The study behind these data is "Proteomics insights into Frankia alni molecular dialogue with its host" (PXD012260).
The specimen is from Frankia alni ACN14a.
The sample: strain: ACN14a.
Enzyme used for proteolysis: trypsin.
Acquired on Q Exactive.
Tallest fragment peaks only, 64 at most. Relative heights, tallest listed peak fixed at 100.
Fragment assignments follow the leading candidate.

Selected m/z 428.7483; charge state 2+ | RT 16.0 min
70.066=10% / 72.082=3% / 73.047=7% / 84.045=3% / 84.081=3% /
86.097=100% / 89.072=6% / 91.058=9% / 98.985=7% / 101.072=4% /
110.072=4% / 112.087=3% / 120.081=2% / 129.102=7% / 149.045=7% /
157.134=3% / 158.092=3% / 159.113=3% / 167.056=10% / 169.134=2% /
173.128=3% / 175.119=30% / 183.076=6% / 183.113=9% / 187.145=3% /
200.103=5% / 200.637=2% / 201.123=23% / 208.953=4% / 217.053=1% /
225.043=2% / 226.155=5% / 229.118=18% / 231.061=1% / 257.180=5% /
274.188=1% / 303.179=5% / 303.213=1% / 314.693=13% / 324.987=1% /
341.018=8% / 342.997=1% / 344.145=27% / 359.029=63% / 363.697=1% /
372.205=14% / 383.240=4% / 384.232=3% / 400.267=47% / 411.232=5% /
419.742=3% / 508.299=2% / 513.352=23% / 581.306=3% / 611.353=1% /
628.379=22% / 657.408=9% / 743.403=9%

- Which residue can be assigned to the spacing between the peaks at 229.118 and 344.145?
  The peaks are 115.027 apart, matching aspartate (D) with residue mass 115.027.

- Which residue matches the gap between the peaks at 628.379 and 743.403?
  For a gap of 115.024, the match is aspartate (D), with residue mass 115.027.

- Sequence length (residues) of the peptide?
  Residue count: 7.

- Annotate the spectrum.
    86.097 L/I immonium
  400.267 y3
  175.119 y1
  344.145 b3
  201.123 a2
  513.352 y4
  628.379 y5
  229.118 b2
  372.205 y6(2+)
  314.693 y5(2+)
  70.066 P immonium
  743.403 y6
  257.180 y4(2+)
  226.155 internal-PK
  383.240 y3-NH3
  84.081 K-NH3 immonium
  112.087 R-NH3 immonium
  419.742 p-H2O(2+)
  158.092 y1-NH3
  231.061 internal-DD
  363.697 y6-NH3(2+)
  611.353 y5-NH3
  303.213 y2

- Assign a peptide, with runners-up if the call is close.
  - LDDLPKR, 99%

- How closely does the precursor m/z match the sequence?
  Calculated m/z: 428.7480; error: +0.7 ppm.

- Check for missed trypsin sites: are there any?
  Uncut after K6; total 1.

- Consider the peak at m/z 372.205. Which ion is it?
  Ion y6(2+) is the peak at m/z 372.205: the last 6 residues (DDLPKR), charge 2+.

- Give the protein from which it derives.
  4Fe-4S ferredoxin-type domain-containing protein (FRAAL6636, Q0RBC7), residues 38 to 44.